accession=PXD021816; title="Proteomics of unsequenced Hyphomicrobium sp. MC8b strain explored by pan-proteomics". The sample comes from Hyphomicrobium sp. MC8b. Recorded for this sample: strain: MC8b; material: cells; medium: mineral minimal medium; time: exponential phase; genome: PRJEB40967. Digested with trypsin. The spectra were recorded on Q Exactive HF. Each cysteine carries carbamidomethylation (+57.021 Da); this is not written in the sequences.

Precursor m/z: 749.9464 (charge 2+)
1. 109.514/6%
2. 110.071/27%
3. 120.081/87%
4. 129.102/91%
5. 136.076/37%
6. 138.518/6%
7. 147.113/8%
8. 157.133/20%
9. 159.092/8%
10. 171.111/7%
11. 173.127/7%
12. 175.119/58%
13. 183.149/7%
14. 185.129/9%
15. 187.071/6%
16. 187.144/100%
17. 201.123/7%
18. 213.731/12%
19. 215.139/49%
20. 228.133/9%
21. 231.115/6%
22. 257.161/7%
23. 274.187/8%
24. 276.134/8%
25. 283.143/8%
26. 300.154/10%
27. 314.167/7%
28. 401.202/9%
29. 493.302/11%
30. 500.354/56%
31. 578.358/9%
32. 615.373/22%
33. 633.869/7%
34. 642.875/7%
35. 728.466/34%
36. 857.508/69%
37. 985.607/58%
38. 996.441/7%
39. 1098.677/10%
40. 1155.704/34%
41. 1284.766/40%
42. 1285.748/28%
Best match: TLEGLKEIDLLVR [99%]
Calculated monoisotopic mass: 1497.8766 Da; Precursor mass error: +1.1 ppm; Matched intensity: 60%; Backbone bonds with an ion: 10 of 12; Protein: Uncharacterized conserved protein, circularly permuted ATPgrasp superfamily (SAMN04488557_3178, A0A1I7NS95); Location: 278-290; Residues the ladder does not order: T1-L2
What each peak is:
- 187.144: a2
- 857.508: y7
- 175.119: y1
- 985.607: y8
- 500.354: y4
- 215.139: b2
- 1284.766: y11
- 1155.704: y10
- 728.466: y6
- 615.373: y5
- 493.302: y8^2
- 300.154: internal LEG
- 1098.677: y9
- 578.358: y10^2
- 401.202: b4
- 274.187: y2
- 171.111: internal GL
- 257.161: y2-NH3
- 633.869: y11-H2O^2
- 642.875: y11^2
- 187.071: internal EG